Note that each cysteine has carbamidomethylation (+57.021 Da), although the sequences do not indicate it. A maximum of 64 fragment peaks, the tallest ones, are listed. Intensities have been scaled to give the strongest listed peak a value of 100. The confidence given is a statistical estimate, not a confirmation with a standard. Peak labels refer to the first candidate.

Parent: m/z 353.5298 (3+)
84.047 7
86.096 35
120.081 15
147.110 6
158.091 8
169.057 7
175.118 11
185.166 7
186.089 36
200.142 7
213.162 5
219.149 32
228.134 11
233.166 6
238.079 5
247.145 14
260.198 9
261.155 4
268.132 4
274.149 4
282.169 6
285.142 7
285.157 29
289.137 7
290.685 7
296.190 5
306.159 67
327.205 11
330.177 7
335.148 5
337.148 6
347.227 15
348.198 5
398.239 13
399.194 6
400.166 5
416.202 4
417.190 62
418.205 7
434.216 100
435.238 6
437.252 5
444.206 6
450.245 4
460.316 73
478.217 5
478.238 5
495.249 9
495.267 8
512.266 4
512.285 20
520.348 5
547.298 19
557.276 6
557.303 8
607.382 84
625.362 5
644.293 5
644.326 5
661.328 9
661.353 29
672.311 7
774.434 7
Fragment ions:
86.096 immonium L/I
158.091 a2
175.118 y1
186.089 b2
228.134 int(QV)
268.132 b3-NH3
274.149 y4^2
285.157 b3
289.137 y2-NH3
306.159 y2
327.205 int(VLN)
398.239 b4
417.190 y3-NH3
434.216 y3
437.252 y7^2
495.249 b5-NH3
512.285 b5
547.298 y4
625.362 b6
644.326 y5-NH3
661.353 y5
774.434 y6
Suggested sequence: GQVLNIQMR (confident, 99%)
Chemical formula: C44H79N15O13S | Monoisotopic mass: 1057.5702 Da | Mass error: -2.5 ppm | Intensity explained: 53% | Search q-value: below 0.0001 | Source protein: Lupus La protein (SSB, P05455) | Protein positions: 135-143 | Observed mass: 1057.568 Da

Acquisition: Derived from Homo sapiens. The sample: material: induced pluripotent stem cells; strain: 32R1-P32. The proteins underwent trypsin digestion. MS instrument: TripleTOF 5600.